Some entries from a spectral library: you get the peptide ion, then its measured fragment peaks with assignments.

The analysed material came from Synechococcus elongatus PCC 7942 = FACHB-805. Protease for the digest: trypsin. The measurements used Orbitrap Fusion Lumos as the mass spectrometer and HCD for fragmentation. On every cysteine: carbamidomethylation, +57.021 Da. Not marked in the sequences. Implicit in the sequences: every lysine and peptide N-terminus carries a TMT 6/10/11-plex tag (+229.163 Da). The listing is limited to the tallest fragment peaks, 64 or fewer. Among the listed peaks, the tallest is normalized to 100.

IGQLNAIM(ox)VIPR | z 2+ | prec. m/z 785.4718
112.09 2 imm. R-NH3
175.12 4 y1
175.16 1
176.16 2
188.16 2
229.13 1
230.17 27 intact tag
248.18 1
255.15 9 y2-NH3
270.16 1
272.17 8 y2
315.26 11 a1
340.20 5
343.25 11 b1
368.23 1 y3-NH3
369.24 2
378.23 3
385.26 3 y3
400.28 5 b2
413.75 7
468.30 1
470.29 2
482.31 2
484.32 2 y4
500.34 2 a3
510.30 2
528.33 6 b3
567.36 2 y5-CH4SO
613.42 2 a4
618.38 1
637.40 1
641.42 4 b4
680.45 2 y6-CH4SO
725.44 5
727.47 2 a5
732.45 6
744.96 4
751.48 1 y7-CH4SO
752.97 4
753.47 100 prec-CH4SO++
755.46 5 b5
776.96 2 prec-NH3++
777.96 5
798.50 2 a6
826.50 10 b6
865.52 3 y8-CH4SO
911.59 7 a7
939.58 6 b7
978.61 3 y9-CH4SO
1022.62 4 b8-CH4SO
1067.68 2
1086.62 2 b8
1106.67 2 y10-CH4SO
1121.69 3 b9-CH4SO
1163.69 11 y11-CH4SO
1185.68 2 b9
1227.69 2 y11
1234.77 2 b10-CH4SO
1276.77 4
1332.79 1
1348.81 12
1349.81 18
1412.81 3
1413.81 4
Confidence in the match: 99%

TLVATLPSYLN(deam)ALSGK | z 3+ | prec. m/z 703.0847
136.08 77 imm. Y
157.10 10 internal PS-CO
167.08 16 internal PS-H2O
185.09 20 internal PS
227.10 7
229.12 8 internal LN(deam)
230.17 30 intact tag
245.19 4
249.16 5
285.18 4
300.16 5 internal LN(deam)A
302.15 4
320.16 8
330.15 14 internal PSY-H2O
331.22 7 b1
348.16 13 internal PSY
349.23 12
353.18 4
355.16 12
358.23 5
369.72 4
375.71 4
376.28 21 y1
392.18 8 internal YLN(deam)
405.77 11
414.77 4
426.26 6
433.25 4
433.30 61 y2
444.30 12 b2
454.23 4
461.24 4 internal LPSY
489.36 7
490.29 4
490.32 5
520.33 100 y3
543.37 22 b3
549.30 6
560.40 6
576.27 27 internal PSYLN(deam)
603.37 8
614.41 30 b4
631.43 4
633.41 38 y4
671.43 7
686.41 4
687.46 4 a5
697.45 30 b5-H2O
705.45 6
715.46 71 b5
738.43 13
746.46 5
750.41 8
784.51 4
799.50 5
800.55 7 a6
810.53 23 b6-H2O
819.48 33 y6
828.54 67 b6
851.52 6
863.49 11
932.56 8 y7
994.61 13 b8-H2O
1012.62 11 b8
Confidence in the match: 90%

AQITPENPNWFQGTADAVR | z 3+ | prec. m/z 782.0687
110.07 29
115.09 9
116.07 13
120.08 41 imm. F
136.08 31
159.09 62 imm. W
167.08 14
171.11 9 internal AV
175.12 43 y1
184.11 13 internal NP-CO
195.08 10
199.11 11 internal TP
200.10 7
212.10 47 internal NP
227.10 18 internal PE
229.12 8
230.17 46 intact tag
271.14 23
300.16 13
301.21 12 b1
313.15 7
322.20 8
328.19 15
329.24 8
341.15 28 internal PEN
345.22 44 y3
353.16 7
371.23 14
381.16 9
384.23 7
398.18 11 internal PNW
399.22 32
429.27 32 b2
470.26 16
512.31 7
514.36 13 a3
531.29 9 y5
541.30 12
542.35 41 b3
558.35 10
598.32 15
599.37 10
615.40 8 a4
625.39 10 b4-H2O
643.40 100 b4
657.42 7
658.42 9
669.36 14
689.36 58 y7
711.40 8
763.38 8
800.39 19 y8-NH3
817.42 47 y8
841.50 8 a6
869.49 35 b6
955.54 11 a7
964.49 56 y9
966.51 11 b7-NH3
983.54 60 b7
1150.56 28 y10
1194.63 15 b9
1264.60 13 y11
1361.66 13 y12
1406.73 7
Confidence in the match: 99%